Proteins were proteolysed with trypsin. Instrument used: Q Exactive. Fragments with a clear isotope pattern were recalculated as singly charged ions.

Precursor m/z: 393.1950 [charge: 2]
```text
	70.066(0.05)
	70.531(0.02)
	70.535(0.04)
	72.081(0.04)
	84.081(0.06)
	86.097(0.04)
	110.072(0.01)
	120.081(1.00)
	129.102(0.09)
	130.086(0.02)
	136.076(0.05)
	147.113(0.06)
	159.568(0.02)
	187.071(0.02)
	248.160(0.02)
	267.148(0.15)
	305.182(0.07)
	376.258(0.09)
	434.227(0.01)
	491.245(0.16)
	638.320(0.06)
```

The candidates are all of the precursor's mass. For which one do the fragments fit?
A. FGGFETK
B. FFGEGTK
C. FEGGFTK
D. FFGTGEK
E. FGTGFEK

Option B: FFGEGTK.

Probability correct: 99%
Explained peaks:
147.113: y1 +K
248.160: y2 +T
305.182: y3 +G
434.227: y4 +E
491.245: y5 +G
638.320: y6 +F
129.102: y1-H2O
130.086: y1-NH3
267.148: a2
187.071: int GE
84.081: Imm-K-NH3
120.081: Imm-F